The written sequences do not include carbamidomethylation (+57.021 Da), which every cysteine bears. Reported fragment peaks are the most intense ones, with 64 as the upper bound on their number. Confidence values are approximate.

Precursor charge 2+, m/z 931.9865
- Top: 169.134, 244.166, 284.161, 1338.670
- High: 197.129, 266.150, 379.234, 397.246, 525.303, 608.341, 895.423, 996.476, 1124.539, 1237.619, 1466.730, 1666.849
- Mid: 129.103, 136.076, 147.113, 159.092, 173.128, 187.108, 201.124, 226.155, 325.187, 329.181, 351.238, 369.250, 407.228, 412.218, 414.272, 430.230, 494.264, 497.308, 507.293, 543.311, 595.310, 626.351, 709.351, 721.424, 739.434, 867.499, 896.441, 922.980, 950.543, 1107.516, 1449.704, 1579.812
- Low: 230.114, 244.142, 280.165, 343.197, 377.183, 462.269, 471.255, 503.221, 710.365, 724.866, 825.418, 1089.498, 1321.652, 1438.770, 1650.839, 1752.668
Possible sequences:
#1 PVSLQTLQTWNTSYPK (99%)
PTMs: none | Theoretical neutral mass: 1861.9574 Da | Mass error: +0.6 ppm | From protein: Noelin (OLFM1, Q99784) | Protein positions: 384-399 | Protein's organism: Homo sapiens | Residues the ladder does not order: P1-V2
Interpreted peaks: 244.17: y2, 169.13: a2, 284.16: b3, 1338.67: y11, 197.13: b2, 1124.54: y9, 996.48: y8, 1237.62: y10, 525.30: b5, 266.15: b3-H2O, 1466.73: y12, 1666.85: y14, 608.34: b6-H2O, 895.42: y7, 379.23: b4-H2O, 397.25: b4, 709.35: y6, 407.23: y3, 494.26: y4, 922.98: precursor-H2O^2+, 1107.52: y9-NH3, 1449.70: y12-NH3, 369.25: a4, 1579.81: y13, 595.31: y5, 626.35: b6, 226.16: y2-H2O, 739.43: b7, 129.10: y1-H2O, 173.13: internal SL-CO, 136.08: Imm-Y, 147.11: y1, 201.12: internal SL, 721.42: b7-H2O, 329.18: internal SLQ, 497.31: a5, 507.29: b5-H2O, 867.50: b8, 159.09: Imm-W, 430.23: internal SLQT, 187.11: internal VS, 325.19: internal LQT-H2O, 343.20: internal LQT, 1321.65: y11-NH3, 230.11: internal QT, 724.87: y12-H2O^2+, 825.42: y14-NH3^2+, 471.26: internal QTLQ

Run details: The sample was prepared from Homo sapiens. Fragmentation mode: HCD.